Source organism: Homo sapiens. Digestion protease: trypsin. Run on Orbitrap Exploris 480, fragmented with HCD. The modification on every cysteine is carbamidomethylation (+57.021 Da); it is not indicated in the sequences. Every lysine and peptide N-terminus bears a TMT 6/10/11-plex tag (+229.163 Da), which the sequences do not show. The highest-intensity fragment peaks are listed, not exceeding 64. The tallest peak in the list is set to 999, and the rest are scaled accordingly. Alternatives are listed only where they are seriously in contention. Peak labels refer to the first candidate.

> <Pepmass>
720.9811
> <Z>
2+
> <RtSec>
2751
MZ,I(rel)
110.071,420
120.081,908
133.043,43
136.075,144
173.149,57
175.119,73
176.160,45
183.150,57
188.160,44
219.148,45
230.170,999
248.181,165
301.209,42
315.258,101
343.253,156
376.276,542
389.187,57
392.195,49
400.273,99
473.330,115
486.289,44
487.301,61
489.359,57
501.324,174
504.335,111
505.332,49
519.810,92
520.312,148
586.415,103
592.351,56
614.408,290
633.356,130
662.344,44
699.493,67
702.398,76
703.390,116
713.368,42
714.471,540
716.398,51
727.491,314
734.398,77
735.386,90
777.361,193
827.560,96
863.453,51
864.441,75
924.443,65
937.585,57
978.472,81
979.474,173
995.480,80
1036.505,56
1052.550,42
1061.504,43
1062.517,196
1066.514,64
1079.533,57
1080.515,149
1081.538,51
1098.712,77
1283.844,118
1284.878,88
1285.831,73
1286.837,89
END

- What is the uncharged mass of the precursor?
  In daltons, 1439.948, from (m/z − 1.00728) × 2.

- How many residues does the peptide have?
  Its length is 9 residues.

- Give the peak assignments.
  376.276 y1
504.335 y2
714.471 y4
827.560 y5
1098.712 y8
343.253 b1
400.273 b2
501.324 b3
614.408 b4
727.491 b5
315.258 a1
473.330 a3
586.415 a4
699.493 a5
230.170 intact tag

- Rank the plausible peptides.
  LGTLLPLQK (prob. 99%)